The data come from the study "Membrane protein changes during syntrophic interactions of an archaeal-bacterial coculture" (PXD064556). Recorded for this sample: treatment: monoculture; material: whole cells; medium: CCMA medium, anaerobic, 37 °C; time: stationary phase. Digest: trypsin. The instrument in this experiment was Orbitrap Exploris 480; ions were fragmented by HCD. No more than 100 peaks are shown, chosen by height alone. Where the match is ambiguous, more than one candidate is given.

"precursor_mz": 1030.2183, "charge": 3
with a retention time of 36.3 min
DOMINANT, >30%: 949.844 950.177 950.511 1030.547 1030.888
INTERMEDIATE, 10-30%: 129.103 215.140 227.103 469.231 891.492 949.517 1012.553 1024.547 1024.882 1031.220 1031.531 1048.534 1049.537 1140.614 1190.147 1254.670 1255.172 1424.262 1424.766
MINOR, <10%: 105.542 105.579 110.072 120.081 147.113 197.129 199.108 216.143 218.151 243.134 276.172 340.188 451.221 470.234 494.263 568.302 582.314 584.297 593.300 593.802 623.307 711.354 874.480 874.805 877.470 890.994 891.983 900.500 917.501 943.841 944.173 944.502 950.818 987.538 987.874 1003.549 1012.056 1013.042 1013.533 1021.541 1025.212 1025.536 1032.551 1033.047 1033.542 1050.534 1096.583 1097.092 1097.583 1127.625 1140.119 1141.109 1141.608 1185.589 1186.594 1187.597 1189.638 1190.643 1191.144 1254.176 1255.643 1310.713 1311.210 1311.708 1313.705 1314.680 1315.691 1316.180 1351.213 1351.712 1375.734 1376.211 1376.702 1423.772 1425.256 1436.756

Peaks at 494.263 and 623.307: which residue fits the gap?
The step is 129.044; glutamate (E) has residue mass 129.043 and matches it.

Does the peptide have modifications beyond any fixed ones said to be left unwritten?
No reportable modification.

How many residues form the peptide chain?
26 residues.

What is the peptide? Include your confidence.
1. ELPELEVSKTELLFFKHPTQVEFEAK 0.99

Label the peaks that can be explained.
1048.534 y9
215.140 a2
1024.547 precursor-NH3+++
1024.882 precursor-NH3+++ M+1
1049.537 y9 M+1
1140.614 y19++ M+1
1190.147 y20++ M+1
469.231 b4
129.103 y1-H2O
1012.553 b17-NH3++
218.151 y2
1185.589 y10
340.188 b3
1141.109 y19++ M+2
1025.212 precursor-NH3+++ M+2
593.300 y10++
1190.643 y20++ M+2
1186.594 y10 M+1
1033.047 y17++ M+1
593.802 y10++ M+1
1140.119 y19++
1189.638 y20++
243.134 b2
1255.643 b11
1097.092 y18++ M+1
1423.772 y24++
110.072 H immonium
494.263 y4
147.113 y1
1050.534 y9 M+2
1141.608 y19++ M+3
1254.176 y21++
711.354 b6
1313.705 y11
1012.056 b17-H2O++
120.081 F immonium
470.234 b4 M+1
1033.542 y17++ M+2
568.302 internal-PELEV
1191.144 y20++ M+3
1032.551 y17++
623.307 y5
917.501 y15++
1096.583 y18++
451.221 b4-H2O
582.314 b5
1187.597 y10 M+2
216.143 a2 M+1
584.297 y10-H2O++
1310.713 y22++

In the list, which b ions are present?
b2, b3, b4, b5, b6 and b11.

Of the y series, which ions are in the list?
y1, y2, y4, y5, y9, y10, y11, y15, y17, y18, y19, y20, y21, y22 and y24.